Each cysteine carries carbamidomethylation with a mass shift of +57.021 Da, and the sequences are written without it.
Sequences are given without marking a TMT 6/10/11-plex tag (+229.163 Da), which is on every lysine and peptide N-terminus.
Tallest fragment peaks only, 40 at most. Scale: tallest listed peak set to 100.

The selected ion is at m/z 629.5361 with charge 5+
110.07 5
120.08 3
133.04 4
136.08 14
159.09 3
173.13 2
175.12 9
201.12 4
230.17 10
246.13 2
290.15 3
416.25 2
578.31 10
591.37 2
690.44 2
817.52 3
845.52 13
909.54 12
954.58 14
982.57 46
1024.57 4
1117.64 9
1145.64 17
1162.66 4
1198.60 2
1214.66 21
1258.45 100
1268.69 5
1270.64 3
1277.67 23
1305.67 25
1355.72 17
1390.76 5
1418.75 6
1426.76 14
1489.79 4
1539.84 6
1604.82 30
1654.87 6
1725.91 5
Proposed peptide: EKEHYCLADLASLMDKTFER (98%)
PTMs: only the fixed ones
Elemental formula: C130[13C]12H226N31[15N]3O41S2
Theoretical neutral mass: 3142.6400 Da
Error: +1.3 ppm
Share of listed intensity explained: 69%
Bond coverage: 14 of 19
Protein match: Small ribosomal subunit protein mS27 (MRPS27, Q92552)
Position in protein: 44-63
Precursor neutral mass: 3142.644 Da
Order not fixed by the main ion series: E1-E3, K16-E19
Fragment annotation:
110.07 5 imm. H
120.08 3 imm. F
133.04 4 imm. C(cam)
136.08 14 imm. Y
159.09 3 ?
173.13 2 int SL-CO
175.12 9 y1
201.12 4 int SL
230.17 10 tag ion
246.13 2 ?
290.15 3 ?
416.25 2 ?
578.31 10 y7^2
591.37 2 ?
690.44 2 ?
817.52 3 a3
845.52 13 b3
909.54 12 y5
954.58 14 a4
982.57 46 b4
1024.57 4 y6
1117.64 9 a5
1145.64 17 b5
1162.66 4 ?
1198.60 2 ?
1214.66 21 ?
1258.45 100 ?
1268.69 5 y8
1270.64 3 ?
1277.67 23 a6
1305.67 25 b6
1355.72 17 y9
1390.76 5 a7
1418.75 6 b7
1426.76 14 y10
1489.79 4 b8
1539.84 6 y11
1604.82 30 b9
1654.87 6 y12
1725.91 5 y13

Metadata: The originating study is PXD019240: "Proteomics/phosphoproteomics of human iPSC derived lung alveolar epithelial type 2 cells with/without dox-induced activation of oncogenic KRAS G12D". The sample was obtained from Homo sapiens. Conditions of this sample: strain: iPSC line with NKX2-1 GFP and SFTPC tdTomato reporters; material: iPSC-derived alveolar epithelial type 2 cells; genotype: doxycycline-inducible KRAS G12D in AAVS1; extract: whole proteome; tmt mix: doxycycline vs vehicle. Protease: trypsin. Instrument used: Q Exactive HF-X. Note that fragments of known charge are reported as if singly charged.